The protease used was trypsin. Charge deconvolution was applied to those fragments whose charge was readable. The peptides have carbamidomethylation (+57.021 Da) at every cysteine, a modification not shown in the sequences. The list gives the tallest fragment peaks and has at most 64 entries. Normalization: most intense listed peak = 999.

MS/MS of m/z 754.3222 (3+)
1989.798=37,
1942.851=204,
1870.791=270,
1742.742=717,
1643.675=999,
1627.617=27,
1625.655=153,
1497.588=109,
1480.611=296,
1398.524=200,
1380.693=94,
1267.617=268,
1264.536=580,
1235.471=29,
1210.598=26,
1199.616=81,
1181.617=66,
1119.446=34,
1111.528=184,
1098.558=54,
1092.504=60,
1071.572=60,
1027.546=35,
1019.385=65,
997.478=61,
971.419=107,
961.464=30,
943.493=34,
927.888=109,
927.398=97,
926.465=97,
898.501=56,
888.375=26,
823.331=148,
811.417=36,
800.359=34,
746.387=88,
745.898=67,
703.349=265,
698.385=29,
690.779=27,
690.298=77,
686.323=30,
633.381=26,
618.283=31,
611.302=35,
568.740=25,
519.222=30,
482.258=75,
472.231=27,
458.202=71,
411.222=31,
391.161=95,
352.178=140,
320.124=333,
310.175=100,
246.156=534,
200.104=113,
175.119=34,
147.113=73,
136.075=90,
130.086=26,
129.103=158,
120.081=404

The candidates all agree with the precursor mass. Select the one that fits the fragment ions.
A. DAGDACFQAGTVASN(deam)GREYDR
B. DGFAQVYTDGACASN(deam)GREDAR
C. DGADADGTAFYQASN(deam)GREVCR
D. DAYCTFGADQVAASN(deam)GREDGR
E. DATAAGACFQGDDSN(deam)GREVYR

B, namely DGFAQVYTDGACASN(deam)GREDAR. The counts of b and y ions that match are 2 for A, 15 for B, 1 for C, 1 for D and 1 for E.

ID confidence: almost certain, 99%
Assignments: 120.081: F immonium, 136.075: Y immonium, 175.119: y1, 200.104: internal AQ, 246.156: y2, 320.124: b3, 352.178: y6++, 391.161: b4, 458.202: internal N(deam)GRE, 519.222: b5, 568.740: y10++, 618.283: b6, 686.323: y6-NH3, 703.349: y6, 800.359: y7-H2O, 888.375: y8-NH3, 927.398: y17-NH3++, 971.419: y18++, 1119.446: y10-NH3, 1264.536: y12, 1480.611: y14, 1625.655: y15-H2O, 1643.675: y15, 1742.742: y16, 1870.791: y17